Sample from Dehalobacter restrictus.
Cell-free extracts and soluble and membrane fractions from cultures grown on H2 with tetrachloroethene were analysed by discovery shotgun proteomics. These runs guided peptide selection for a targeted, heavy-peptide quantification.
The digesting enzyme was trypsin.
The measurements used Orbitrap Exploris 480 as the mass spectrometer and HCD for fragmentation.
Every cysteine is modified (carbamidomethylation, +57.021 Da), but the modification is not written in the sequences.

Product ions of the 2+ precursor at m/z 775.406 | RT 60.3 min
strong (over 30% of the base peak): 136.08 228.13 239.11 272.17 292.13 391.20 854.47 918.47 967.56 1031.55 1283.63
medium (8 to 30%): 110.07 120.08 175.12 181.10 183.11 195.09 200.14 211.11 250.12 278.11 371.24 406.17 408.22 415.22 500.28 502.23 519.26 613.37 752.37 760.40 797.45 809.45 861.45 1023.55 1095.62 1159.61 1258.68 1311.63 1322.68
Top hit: INYQIGTM[+15.9949]IEVPR
Match confidence: 99%
Runners-up: none
PTMs: oxidation on M8; Protein: Pyruvate, phosphate dikinase (GQ588_03370, A0A857DGC1); Position in protein: 747-759; Precursor neutral mass: 1548.797 Da; Order not fixed by the main ion series: I1-N2
Ions assigned:
y1	175.12
y2	272.17
y3	371.24
y4	500.28
y5	613.37
y6	760.40
y7	861.45
y8	918.47
y9	1031.55
y10	1159.61
y11	1322.68
b2	228.13
b3	391.20
b4	519.26
y7-CH4SO	797.45
y8-CH4SO	854.47
y9-CH4SO	967.56
y10-CH4SO	1095.62
y11-CH4SO	1258.68
b2-NH3	211.11
b4-NH3	502.23
a2	200.14
internal-NY-CO	250.12
internal-NY	278.11
internal-YQ	292.13
internal-NYQ	406.17
immonium Y	136.08